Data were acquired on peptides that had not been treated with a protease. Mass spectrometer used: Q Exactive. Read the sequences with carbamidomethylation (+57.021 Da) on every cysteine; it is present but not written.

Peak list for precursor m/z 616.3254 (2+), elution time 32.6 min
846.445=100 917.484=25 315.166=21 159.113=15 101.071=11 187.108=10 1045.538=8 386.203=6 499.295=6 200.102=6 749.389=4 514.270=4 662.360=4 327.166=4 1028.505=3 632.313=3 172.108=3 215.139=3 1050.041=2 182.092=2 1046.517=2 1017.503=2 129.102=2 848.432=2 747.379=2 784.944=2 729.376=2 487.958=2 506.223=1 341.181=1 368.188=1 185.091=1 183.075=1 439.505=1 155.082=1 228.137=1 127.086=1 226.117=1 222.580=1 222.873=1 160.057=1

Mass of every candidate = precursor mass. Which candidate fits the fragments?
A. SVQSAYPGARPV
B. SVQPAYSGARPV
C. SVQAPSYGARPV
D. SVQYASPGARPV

Answer C: SVQAPSYGARPV. The b and y ions that match come to 7 for A, 8 for B, 11 for C and 7 for D.

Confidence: almost certain, 99%
Matched peaks: 101.071 = immonium Q, 159.113 = a2, 172.108 = QA-CO internal, 185.091 = PS internal, 187.108 = b2, 200.102 = QA internal, 215.139 = y2, 315.166 = b3, 368.188 = b4-H2O, 386.203 = b4, 499.295 = y5, 514.270 = y10-H2O(2+), 632.313 = PSYGAR internal, 662.360 = y6, 749.389 = y7, 846.445 = y8, 917.484 = y9, 1017.503 = b10, 1028.505 = y10-NH3, 1045.538 = y10